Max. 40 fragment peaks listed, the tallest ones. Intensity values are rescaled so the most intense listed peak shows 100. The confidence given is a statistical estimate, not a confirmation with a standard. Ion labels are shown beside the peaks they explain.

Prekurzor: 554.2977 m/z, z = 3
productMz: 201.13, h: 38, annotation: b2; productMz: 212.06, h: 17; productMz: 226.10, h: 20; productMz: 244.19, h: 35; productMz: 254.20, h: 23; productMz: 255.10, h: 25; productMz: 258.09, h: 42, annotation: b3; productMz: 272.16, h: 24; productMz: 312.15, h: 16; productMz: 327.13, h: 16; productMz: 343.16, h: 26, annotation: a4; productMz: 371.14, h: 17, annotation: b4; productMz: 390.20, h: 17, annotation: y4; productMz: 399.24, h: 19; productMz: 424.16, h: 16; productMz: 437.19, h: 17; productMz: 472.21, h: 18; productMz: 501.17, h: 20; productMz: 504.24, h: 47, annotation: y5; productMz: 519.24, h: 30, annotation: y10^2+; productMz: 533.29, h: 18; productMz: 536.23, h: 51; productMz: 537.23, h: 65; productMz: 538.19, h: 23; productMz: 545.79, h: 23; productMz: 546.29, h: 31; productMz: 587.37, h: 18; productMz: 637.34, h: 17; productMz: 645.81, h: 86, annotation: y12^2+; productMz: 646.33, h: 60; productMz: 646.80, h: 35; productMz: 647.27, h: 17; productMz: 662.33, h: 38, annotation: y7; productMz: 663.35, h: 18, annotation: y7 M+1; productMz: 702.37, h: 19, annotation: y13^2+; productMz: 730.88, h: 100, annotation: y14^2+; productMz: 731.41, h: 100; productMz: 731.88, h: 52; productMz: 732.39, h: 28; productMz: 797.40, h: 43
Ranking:
1. AEGIPRIYVSANSGAR: 90%
Protein: Acetyl-CoA carboxylase 1 (ACACA, Q13085); Protein's organism: Homo sapiens; Residues whose order the peaks leave open: A1-E2, P5-R6, I7-V9, S10-A11, S13-R16

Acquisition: The sample was prepared from Homo sapiens. The sample: strain: HEK293A; material: cells; genotype: co-transfected NTD-RRP1B and CTD-PP1g split TurboID; treatment: biotin labeling; time: 4 h biotin labeling; extract: streptavidin affinity purification, on-bead digestion. The enzyme used for digestion was trypsin. MS instrument: LTQ Orbitrap | fragmentation: HCD. Low-resolution MS/MS; allow 0.5 m/z on fragment masses.